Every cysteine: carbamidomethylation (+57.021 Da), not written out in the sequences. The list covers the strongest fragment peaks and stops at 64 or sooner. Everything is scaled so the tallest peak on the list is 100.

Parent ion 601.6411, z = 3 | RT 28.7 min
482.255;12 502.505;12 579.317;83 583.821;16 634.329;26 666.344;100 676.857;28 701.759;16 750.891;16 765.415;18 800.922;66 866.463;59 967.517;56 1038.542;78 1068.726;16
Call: AMTFADKATTVSPTYAK (prob. 0.99)
Modified residues: none
Elemental formula: C80H127N19O26S
Theoretical neutral mass: 1801.8920 Da
Matched intensity: 86%
Residues the ladder does not order: A1-M2, T3-F4, A5-D6, T14-K17
Identified fragments:
  482.255 y(4)
  579.317 y(5)
  666.344 y(6)
  765.415 y(7)
  866.463 y(8)
  967.517 y(9)
  1038.542 y(10)
  583.821 y(11)^2+
  676.857 y(13)^2+
  800.922 y(15)^2+

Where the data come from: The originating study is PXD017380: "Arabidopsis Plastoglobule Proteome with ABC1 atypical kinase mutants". Sample: Arabidopsis thaliana. The sample: strain: Col-0; time: 2.5 weeks growth; medium: soil, 16 hour photoperiod. Digested with trypsin. MS instrument: Q Exactive.